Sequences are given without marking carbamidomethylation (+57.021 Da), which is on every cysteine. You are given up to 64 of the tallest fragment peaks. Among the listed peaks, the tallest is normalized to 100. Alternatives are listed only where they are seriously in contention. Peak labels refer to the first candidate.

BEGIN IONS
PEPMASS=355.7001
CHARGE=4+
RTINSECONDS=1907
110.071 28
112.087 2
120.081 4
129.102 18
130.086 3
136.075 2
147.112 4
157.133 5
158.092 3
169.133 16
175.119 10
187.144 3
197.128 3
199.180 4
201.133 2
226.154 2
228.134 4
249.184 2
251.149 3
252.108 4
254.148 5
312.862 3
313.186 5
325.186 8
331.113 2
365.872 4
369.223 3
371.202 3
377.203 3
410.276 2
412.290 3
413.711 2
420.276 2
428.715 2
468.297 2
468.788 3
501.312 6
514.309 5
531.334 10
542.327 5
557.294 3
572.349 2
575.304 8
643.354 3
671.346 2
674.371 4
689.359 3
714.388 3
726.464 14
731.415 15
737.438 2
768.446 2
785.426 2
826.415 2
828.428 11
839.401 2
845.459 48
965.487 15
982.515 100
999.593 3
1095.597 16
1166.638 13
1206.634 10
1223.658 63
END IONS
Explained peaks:
y1 +R 175.119
y4 +SLR 531.334
y6 +AE 731.415
y7 +N 845.459
y8 +H 982.515
y9 +I 1095.597
y9(3+) 365.872
y10 +A 1166.638
y11 +G 1223.658
b2 +PV 197.128
b3 +G 254.148
b4 +A 325.186
y1-NH3 158.092
y4-NH3 514.309
y5-NH3 643.354
y6-NH3 714.388
y7-NH3 828.428
y8-NH3 965.487
y10-NH3(2+) 575.304
y11-NH3 1206.634
a2 169.133
a3 226.154
int(VGA) 228.134
int(IH) 251.149
int(HN) 252.108
imm(H) 110.071
imm(R-NH3) 112.087
Candidates:
  PVGAIHNAESLRR 0.99
Chemical formula: C60H102N22O18
Monoisotopic mass: 1418.7742 Da
Bond coverage: 8 of 12
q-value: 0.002
Stretches of unproven order: P1-V2, A8-E9, S10-R12

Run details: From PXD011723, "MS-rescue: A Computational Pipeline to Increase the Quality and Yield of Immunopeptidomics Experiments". The biological source of the sample is Homo sapiens. Experimental condition: strain: Jurkat; material: cells; health: T-cell acute lymphoblastic leukemia; treatment: lysis with sodium deoxycholate; dose: 0.25% (w/v); extract: HLA class I immunoprecipitation (W6/32); fraction: pooled even fractions. Was there a digestion step? No, the peptides were measured without protease treatment. The measurements were made on Orbitrap Fusion Lumos.